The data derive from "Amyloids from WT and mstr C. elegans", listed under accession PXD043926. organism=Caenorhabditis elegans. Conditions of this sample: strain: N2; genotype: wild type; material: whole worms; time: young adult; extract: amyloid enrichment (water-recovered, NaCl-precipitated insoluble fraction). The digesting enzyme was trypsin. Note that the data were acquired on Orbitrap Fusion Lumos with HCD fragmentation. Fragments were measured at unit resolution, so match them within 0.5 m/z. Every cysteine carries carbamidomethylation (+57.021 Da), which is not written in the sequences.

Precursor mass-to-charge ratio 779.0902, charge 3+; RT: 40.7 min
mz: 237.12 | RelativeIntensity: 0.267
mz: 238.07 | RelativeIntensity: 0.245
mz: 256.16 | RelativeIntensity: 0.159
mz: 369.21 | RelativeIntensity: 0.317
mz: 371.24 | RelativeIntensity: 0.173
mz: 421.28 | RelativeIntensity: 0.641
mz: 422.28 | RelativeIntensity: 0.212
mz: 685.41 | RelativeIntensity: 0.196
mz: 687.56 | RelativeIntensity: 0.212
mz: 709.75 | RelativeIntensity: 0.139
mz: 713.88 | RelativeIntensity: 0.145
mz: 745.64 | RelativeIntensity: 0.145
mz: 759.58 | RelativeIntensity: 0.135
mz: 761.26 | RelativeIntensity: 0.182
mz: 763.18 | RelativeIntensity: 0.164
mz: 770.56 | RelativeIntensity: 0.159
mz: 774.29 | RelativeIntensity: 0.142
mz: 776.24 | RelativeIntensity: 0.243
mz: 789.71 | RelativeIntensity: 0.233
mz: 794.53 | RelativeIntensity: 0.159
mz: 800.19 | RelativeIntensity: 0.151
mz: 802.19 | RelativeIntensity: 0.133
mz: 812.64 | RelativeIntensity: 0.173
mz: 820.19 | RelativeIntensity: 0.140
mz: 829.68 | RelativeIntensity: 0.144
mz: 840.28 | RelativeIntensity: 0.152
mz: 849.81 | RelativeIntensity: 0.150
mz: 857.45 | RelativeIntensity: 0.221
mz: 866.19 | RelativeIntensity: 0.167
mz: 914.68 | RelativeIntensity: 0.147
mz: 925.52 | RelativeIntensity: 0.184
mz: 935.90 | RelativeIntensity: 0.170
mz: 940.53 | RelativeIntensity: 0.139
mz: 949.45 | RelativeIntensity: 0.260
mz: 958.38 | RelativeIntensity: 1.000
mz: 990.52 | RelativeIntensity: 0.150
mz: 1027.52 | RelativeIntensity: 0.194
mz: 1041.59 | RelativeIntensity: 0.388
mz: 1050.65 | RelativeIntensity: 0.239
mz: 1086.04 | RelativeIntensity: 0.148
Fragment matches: {"y2 +AF": 237.12, "y4 +PS": 421.28, "b4": 371.24, "b8": 812.64, "b9 +L": 925.52, "b15^2+": 774.29, "b19^2+": 958.38, "b22^2+ +PSA": 1086.04, "b8-H2O": 794.53, "y4 isotope": 422.28}
Possible sequences:
  AIGEIKSLLTGFTSKPAAEPSAF 0.90
Modified residues: none
Molecular formula: C107H171N25O33
Calculated mass: 2334.2471 Da
Explained intensity: 36%
Protein match: Succinate dehydrogenase [ubiquinone] iron-sulfur subunit, mitochondrial (sdhb-1, Q09545)
Protein positions: 276-298
Species: Caenorhabditis elegans
Observed mass: 2334.249 Da
Residues whose order the peaks leave open: A1-E4, I5-L8, T10-K15, P16-E19, P20-S21